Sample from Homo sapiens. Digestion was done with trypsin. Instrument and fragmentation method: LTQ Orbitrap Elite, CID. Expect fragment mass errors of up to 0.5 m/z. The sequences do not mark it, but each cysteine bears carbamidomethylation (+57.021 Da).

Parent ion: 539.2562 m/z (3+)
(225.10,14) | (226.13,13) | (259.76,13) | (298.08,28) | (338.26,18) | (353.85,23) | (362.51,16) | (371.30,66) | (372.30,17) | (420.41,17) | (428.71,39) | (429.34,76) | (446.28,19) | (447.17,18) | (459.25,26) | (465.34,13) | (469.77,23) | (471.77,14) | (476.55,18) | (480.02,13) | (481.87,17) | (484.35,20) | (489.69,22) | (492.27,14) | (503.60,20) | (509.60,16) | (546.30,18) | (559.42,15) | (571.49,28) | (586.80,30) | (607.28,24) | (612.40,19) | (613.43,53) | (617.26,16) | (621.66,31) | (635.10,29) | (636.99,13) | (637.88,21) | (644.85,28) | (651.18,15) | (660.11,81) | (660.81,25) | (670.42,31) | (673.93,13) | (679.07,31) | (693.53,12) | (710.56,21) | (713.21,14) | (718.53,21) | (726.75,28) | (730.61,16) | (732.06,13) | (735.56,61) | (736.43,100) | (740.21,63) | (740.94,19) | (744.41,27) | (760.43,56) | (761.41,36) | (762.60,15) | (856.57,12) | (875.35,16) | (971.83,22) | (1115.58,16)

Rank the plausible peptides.
HCFTVDDKEHSIK
Confidence: high, 99%

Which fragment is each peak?
y11 2+ 660.11 | y6 2+ 371.30 | y12 2+ 740.21 | b12 2+ 735.56 | b6 760.43 | y5 613.43 | y7 2+ 428.71 | b6 13C 761.41 | b11 2+ 679.07 | b2 298.08 | y4 484.35 | b4 546.30 | b7 875.35 | y7 856.57

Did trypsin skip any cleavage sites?
Count: 1. Location: after K8.

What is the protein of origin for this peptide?
Complement factor B (CFB, P00751), residues 526 to 538.